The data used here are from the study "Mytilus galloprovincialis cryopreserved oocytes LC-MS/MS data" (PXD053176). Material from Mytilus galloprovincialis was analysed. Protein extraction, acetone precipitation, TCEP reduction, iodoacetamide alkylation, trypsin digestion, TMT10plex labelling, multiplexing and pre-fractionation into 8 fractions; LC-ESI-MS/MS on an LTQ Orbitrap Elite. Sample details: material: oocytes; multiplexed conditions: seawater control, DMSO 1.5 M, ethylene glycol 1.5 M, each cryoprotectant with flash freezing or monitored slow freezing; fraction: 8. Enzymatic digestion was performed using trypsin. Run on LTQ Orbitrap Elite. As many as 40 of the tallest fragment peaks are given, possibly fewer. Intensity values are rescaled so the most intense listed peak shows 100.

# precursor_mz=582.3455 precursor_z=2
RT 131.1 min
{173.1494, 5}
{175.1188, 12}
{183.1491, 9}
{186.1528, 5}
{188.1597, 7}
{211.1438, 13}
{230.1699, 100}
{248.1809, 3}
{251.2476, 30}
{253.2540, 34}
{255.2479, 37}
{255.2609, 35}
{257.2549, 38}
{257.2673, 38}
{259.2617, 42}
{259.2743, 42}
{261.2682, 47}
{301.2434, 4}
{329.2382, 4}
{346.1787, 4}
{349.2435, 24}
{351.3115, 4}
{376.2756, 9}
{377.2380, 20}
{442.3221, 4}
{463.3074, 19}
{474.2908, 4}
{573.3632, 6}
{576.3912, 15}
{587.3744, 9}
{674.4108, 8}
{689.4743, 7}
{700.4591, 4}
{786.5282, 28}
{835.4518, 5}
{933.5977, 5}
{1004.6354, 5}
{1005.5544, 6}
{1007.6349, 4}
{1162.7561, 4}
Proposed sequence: (+229.16)-VLMTMIAR
Est. probability: 90%
PTMs: a TMT 6/10/11-plex tag on the N-terminus | Chemical formula: C48[13C]4H95N12[15N]O12S2 | Theoretical neutral mass: 1162.6769 Da | Precursor mass error: -0.4 ppm | Bond coverage: 5 of 7 | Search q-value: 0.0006 | Measured neutral mass: 1162.676 Da | Order not fixed by the main ion series: M5-A7
What each peak is: 230.1699: intact tag, 175.1188: y1, 674.4108: b4, 573.3632: b3, 835.4518: y7, 329.2382: b1, 301.2434: a1, 442.3221: b2